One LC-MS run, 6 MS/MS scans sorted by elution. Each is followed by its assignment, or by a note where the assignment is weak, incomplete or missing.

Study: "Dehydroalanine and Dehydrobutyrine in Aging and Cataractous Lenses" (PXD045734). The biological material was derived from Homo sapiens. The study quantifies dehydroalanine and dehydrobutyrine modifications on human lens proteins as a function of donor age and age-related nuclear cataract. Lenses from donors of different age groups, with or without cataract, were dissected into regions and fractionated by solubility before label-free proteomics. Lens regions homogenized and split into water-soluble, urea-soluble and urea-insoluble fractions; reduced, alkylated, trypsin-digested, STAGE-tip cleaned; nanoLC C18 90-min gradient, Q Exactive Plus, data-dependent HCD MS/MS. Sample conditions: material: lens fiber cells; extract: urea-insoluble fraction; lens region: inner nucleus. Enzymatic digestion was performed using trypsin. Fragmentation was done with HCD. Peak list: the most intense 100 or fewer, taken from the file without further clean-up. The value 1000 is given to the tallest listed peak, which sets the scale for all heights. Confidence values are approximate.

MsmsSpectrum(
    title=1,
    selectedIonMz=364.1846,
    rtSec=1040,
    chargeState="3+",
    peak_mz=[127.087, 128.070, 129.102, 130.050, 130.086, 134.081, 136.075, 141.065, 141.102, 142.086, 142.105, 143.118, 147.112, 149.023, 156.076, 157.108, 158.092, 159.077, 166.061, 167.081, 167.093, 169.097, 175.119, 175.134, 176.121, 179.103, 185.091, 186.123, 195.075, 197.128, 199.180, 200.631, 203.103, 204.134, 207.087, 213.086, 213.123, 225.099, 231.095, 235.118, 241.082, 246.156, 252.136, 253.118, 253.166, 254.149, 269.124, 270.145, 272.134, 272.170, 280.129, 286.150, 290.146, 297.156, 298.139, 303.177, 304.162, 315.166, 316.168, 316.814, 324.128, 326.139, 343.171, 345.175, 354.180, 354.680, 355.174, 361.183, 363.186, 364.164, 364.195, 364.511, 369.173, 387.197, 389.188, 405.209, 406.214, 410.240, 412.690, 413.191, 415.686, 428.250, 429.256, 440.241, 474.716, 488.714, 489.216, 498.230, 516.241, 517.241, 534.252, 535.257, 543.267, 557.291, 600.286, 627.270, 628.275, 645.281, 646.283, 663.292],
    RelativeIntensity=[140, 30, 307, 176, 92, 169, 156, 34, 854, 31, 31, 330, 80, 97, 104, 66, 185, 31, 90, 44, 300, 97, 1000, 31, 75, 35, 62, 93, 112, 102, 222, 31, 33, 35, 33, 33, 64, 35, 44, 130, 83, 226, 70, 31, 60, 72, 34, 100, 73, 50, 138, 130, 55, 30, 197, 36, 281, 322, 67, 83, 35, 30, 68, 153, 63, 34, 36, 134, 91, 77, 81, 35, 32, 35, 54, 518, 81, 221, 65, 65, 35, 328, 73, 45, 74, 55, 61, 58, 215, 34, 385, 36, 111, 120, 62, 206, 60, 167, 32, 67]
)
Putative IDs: {"(cam)-KEIEETER": 0.85}
Marked peaks:
m/z 175.119: y1
m/z 304.162: y2
m/z 405.209: y3
m/z 534.252: y4
m/z 663.292: y5
m/z 186.123: b1
m/z 315.166: b2
m/z 428.250: b3
m/z 557.291: b4
m/z 157.108: y1-H2O
m/z 158.092: y1-NH3
m/z 286.150: y2-H2O
m/z 387.197: y3-H2O
m/z 516.241: y4-H2O
m/z 645.281: y5-H2O
m/z 297.156: b2-H2O
m/z 298.139: b2-NH3
m/z 410.240: b3-H2O
m/z 270.145: b4-H2O(2+)
m/z 176.121: y1+i
m/z 316.168: b2+i
m/z 406.214: y3+i
m/z 429.256: b3+i
m/z 517.241: y4-H2O+i
m/z 535.257: y4+i
m/z 646.283: y5-H2O+i

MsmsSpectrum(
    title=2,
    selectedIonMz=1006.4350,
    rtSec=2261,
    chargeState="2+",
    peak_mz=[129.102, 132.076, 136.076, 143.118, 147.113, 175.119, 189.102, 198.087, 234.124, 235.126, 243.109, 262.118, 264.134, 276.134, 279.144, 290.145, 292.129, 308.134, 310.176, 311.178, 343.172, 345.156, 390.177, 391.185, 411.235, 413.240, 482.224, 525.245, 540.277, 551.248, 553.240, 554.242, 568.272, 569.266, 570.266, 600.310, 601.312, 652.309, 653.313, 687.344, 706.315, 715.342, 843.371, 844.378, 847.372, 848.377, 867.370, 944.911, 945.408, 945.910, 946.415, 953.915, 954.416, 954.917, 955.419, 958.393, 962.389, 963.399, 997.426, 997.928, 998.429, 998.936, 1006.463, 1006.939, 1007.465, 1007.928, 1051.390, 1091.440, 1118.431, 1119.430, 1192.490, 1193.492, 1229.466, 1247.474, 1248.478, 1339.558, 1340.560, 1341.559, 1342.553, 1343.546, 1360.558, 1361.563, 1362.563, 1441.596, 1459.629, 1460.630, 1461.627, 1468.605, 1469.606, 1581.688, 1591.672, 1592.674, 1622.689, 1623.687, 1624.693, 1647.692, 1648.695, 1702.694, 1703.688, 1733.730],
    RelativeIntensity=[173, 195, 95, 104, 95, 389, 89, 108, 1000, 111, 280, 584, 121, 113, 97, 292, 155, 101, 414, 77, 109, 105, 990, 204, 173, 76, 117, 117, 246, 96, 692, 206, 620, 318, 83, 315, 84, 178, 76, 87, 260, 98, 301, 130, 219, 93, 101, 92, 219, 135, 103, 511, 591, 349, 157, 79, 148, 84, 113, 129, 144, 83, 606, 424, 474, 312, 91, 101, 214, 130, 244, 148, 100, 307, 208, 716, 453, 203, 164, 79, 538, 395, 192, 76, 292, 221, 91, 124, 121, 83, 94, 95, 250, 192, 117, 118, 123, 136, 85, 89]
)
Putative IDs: {"(cam)-GFQYVLEC(cam)DHHSGDYK": 0.70}
Marked peaks:
m/z 147.113: y1
m/z 310.176: y2
m/z 482.224: y4
m/z 706.315: y6
m/z 843.371: y7
m/z 958.393: y8
m/z 1118.431: y9
m/z 1247.474: y10
m/z 1360.558: y11
m/z 1459.629: y12
m/z 1622.689: y13
m/z 262.118: b2
m/z 390.177: b3
m/z 553.240: b4
m/z 652.309: b5
m/z 1702.694: b14
m/z 129.102: y1-H2O
m/z 551.248: y5-H2O
m/z 1229.466: y10-H2O
m/z 1733.730: y14-NH3
m/z 867.370: y14-NH3(2+)
m/z 234.124: a2
m/z 525.245: a4
m/z 997.426: precursor-H2O(2+)
m/z 264.134: QY-CO internal
m/z 276.134: FQ internal
m/z 292.129: QY internal
m/z 136.076: imm(Y)
m/z 235.126: a2+i
m/z 311.178: y2+i
m/z 554.242: b4+i
m/z 653.313: b5+i
m/z 844.378: y7+i
m/z 997.928: precursor-H2O(2+)+i
m/z 998.429: precursor-H2O(2+)+2i
m/z 998.936: precursor-H2O(2+)+3i
m/z 1119.430: y9+i
m/z 1248.478: y10+i
m/z 1361.563: y11+i
m/z 1362.563: y11+2i
m/z 1460.630: y12+i
m/z 1461.627: y12+2i
m/z 1623.687: y13+i
m/z 1624.693: y13+2i
m/z 1703.688: b14+i

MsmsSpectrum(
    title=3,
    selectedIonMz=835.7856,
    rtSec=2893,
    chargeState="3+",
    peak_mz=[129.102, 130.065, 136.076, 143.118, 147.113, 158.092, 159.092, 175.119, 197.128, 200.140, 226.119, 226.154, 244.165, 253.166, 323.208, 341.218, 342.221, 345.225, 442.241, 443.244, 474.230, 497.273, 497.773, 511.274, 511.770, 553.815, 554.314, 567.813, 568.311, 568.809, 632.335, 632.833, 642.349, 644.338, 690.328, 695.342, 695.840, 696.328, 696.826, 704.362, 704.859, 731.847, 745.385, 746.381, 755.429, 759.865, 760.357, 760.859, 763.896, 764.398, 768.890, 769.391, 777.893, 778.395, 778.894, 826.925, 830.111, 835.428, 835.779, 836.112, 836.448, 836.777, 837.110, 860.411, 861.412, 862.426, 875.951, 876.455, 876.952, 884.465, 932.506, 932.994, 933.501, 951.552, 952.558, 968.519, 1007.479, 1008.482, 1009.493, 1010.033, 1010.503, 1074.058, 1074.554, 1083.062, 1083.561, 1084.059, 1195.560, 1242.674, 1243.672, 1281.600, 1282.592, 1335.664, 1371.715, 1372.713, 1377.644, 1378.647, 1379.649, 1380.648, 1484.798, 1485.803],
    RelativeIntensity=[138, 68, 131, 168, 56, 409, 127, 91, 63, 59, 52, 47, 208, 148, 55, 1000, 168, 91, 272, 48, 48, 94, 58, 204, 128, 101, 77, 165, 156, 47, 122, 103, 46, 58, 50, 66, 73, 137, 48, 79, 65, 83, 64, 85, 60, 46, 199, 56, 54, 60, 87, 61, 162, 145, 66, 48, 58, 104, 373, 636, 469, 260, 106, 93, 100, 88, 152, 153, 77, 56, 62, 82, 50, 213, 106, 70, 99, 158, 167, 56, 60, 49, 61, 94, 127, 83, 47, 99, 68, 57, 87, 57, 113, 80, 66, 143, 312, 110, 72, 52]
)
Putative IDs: {"(cam)-LRDKQWHLEGSFPVLATEPPK": 0.40, "LRD(cam)KQWHLEGSFPVLATEPPK": 0.15, "LRDK(cam)QWHLEGSFPVLATEPPK": 0.05}
Too few site-determining ions to place the modification firmly.
Marked peaks under the best match:
m/z 147.113: y1
m/z 244.165: y2
m/z 341.218: y3
m/z 642.349: y6
m/z 755.429: y7
m/z 951.552: y9
m/z 1242.674: y12
m/z 1371.715: y13
m/z 1484.798: y14
m/z 968.519: y17(2+)
m/z 442.241: b3
m/z 884.465: b6
m/z 511.274: b7(2+)
m/z 567.813: b8(2+)
m/z 632.335: b9(2+)
m/z 704.362: b11(2+)
m/z 777.893: b12(2+)
m/z 875.951: b14(2+)
m/z 932.506: b15(2+)
m/z 1083.062: b18(2+)
m/z 129.102: y1-H2O
m/z 226.154: y2-H2O
m/z 323.208: y3-H2O
m/z 695.342: b11-H2O(2+)
m/z 695.840: b11-NH3(2+)
m/z 768.890: b12-H2O(2+)
m/z 1010.033: b17-NH3(2+)
m/z 1074.058: b18-H2O(2+)
m/z 143.118: a1
m/z 830.111: precursor-NH3(3+)
m/z 835.779: precursor(3+)
m/z 197.128: PV internal
m/z 443.244: KQW internal
m/z 159.092: imm(W)
m/z 342.221: y3+i
m/z 568.311: b8(2+)+i
m/z 568.809: b8(2+)+2i
m/z 632.833: b9(2+)+i
m/z 704.859: b11(2+)+i
m/z 769.391: b12-H2O(2+)+i
m/z 778.395: b12(2+)+i
m/z 778.894: b12(2+)+2i
m/z 836.112: precursor(3+)+i
m/z 836.448: precursor(3+)+2i
m/z 836.777: precursor(3+)+3i
m/z 876.455: b14(2+)+i
m/z 876.952: b14(2+)+2i
m/z 952.558: y9+i
m/z 1074.554: b18-H2O(2+)+i
m/z 1083.561: b18(2+)+i
m/z 1084.059: b18(2+)+2i
m/z 1243.672: y12+i
m/z 1372.713: y13+i
m/z 1485.803: y14+i

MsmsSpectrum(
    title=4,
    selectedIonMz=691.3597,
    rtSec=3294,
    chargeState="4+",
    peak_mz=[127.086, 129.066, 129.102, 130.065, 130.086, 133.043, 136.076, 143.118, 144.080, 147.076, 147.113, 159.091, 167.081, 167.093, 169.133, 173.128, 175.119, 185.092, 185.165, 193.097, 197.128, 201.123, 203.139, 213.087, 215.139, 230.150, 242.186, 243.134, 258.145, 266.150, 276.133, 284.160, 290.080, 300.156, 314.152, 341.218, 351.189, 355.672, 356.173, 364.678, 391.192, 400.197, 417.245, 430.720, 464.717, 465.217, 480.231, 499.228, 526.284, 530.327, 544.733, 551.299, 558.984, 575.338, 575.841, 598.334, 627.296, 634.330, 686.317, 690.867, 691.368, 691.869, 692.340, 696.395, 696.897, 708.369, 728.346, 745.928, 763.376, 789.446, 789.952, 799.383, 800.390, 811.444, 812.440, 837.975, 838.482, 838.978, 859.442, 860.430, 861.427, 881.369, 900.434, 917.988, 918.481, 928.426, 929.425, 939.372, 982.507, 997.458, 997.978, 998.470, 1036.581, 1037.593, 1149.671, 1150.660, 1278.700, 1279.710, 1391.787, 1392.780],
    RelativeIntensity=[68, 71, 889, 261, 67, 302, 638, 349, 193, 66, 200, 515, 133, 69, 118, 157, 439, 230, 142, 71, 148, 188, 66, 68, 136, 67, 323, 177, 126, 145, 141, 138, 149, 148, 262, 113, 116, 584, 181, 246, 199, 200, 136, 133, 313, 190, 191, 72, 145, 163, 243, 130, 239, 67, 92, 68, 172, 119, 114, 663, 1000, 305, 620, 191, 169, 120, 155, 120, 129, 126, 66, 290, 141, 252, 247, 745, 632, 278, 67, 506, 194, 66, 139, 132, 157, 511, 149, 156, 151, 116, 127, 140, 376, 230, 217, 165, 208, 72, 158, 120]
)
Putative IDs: {"RH(cam)EFTAEC(cam)PSVLELGFETVRSLK": 0.40, "(cam)-RHEFTAEC(cam)PSVLELGFETVRSLK": 0.30}
Too few site-determining ions to place the modification firmly.
Marked peaks under the best match:
m/z 147.113: y1
m/z 1036.581: y9
m/z 1149.671: y10
m/z 575.338: y10(2+)
m/z 1278.700: y11
m/z 1391.787: y12
m/z 696.395: y12(2+)
m/z 745.928: y13(2+)
m/z 789.446: y14(2+)
m/z 837.975: y15(2+)
m/z 558.984: y15(3+)
m/z 917.988: y16(2+)
m/z 982.507: y17(2+)
m/z 351.189: b2
m/z 480.231: b3
m/z 627.296: b4
m/z 314.152: b4(2+)
m/z 728.346: b5
m/z 364.678: b5(2+)
m/z 799.383: b6
m/z 400.197: b6(2+)
m/z 928.426: b7
m/z 464.717: b7(2+)
m/z 544.733: b8(2+)
m/z 686.317: b11(2+)
m/z 129.102: y1-H2O
m/z 130.086: y1-NH3
m/z 242.186: y2-H2O
m/z 167.093: b2-H2O(2+)
m/z 355.672: b5-H2O(2+)
m/z 391.192: b6-H2O(2+)
m/z 900.434: a7
m/z 266.150: PSV-H2O internal
m/z 284.160: PSV internal
m/z 300.156: ELG internal
m/z 526.284: PSVLE internal
m/z 133.043: imm(C(cam))
m/z 356.173: b5-H2O(2+)+i
m/z 465.217: b7(2+)+i
m/z 575.841: y10(2+)+i
m/z 696.897: y12(2+)+i
m/z 789.952: y14(2+)+i
m/z 800.390: b6+i
m/z 838.482: y15(2+)+i
m/z 838.978: y15(2+)+2i
m/z 929.425: b7+i
m/z 1037.593: y9+i
m/z 1279.710: y11+i
m/z 1392.780: y12+i

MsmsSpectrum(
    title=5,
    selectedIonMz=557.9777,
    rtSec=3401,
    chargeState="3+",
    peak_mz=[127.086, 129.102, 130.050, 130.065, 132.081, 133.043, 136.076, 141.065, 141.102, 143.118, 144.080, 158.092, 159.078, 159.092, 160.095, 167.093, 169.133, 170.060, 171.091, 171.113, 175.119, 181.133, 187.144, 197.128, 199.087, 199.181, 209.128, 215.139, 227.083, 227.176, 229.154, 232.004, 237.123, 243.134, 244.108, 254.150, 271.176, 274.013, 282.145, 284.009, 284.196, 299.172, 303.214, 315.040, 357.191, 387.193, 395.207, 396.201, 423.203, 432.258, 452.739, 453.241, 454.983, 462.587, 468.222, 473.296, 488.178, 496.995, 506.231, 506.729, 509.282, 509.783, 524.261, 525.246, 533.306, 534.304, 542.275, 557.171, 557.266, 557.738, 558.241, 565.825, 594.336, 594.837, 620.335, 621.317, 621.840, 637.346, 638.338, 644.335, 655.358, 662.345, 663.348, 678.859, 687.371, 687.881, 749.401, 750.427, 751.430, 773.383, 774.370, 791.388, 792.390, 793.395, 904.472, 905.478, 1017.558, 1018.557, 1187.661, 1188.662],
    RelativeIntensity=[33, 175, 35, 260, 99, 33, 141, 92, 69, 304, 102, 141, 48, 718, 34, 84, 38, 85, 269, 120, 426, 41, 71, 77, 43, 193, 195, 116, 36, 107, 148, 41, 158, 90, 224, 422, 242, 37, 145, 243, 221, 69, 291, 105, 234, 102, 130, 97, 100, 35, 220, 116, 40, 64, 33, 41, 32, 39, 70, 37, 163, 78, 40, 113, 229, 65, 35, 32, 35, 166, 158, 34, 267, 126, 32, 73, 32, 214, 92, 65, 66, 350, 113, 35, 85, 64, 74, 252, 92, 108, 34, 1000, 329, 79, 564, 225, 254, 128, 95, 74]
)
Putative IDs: no peptide assigned

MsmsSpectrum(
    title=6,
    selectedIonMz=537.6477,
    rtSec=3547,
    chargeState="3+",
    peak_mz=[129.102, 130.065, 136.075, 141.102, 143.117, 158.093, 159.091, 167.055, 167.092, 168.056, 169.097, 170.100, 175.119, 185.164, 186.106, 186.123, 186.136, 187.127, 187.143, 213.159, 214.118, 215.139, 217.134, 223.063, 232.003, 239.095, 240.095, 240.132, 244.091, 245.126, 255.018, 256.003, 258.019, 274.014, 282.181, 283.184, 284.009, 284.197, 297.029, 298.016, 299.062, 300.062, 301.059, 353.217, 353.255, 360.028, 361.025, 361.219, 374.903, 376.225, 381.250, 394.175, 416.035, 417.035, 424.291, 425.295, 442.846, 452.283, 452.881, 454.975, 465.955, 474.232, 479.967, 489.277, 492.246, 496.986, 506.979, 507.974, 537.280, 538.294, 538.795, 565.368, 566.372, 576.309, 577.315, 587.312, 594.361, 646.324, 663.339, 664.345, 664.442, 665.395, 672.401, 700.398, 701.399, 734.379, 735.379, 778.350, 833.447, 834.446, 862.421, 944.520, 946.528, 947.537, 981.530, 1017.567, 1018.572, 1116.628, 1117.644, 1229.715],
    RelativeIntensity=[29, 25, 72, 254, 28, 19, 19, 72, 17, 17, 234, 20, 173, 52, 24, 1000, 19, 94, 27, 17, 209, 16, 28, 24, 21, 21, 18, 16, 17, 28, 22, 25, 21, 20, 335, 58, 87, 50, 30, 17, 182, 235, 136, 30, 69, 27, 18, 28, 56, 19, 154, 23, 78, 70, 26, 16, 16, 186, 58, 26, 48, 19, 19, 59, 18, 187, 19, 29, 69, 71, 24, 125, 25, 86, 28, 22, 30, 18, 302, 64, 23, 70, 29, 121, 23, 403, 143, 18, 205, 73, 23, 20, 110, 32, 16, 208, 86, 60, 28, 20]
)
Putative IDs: {"(cam)-GVPALVALVASSQSVR": 0.70}
Marked peaks:
m/z 175.119: y1
m/z 361.219: y3
m/z 489.277: y4
m/z 576.309: y5
m/z 663.339: y6
m/z 734.379: y7
m/z 833.447: y8
m/z 946.528: y9
m/z 1017.567: y10
m/z 1116.628: y11
m/z 1229.715: y12
m/z 214.118: b2
m/z 594.361: b6
m/z 665.395: b7
m/z 158.093: y1-NH3
m/z 186.123: a2
m/z 141.102: PA-CO internal
m/z 169.097: PA internal
m/z 185.164: LV-CO internal
m/z 213.159: LV internal
m/z 282.181: PAL internal
m/z 284.197: ALV internal
m/z 381.250: VPAL internal
m/z 452.283: PALVA internal
m/z 565.368: PALVAL internal
m/z 170.100: PA internal+i
m/z 187.127: a2+i
m/z 283.184: PAL internal+i
m/z 566.372: PALVAL internal+i
m/z 577.315: y5+i
m/z 664.345: y6+i
m/z 735.379: y7+i
m/z 834.446: y8+i
m/z 947.537: y9+i
m/z 1018.572: y10+i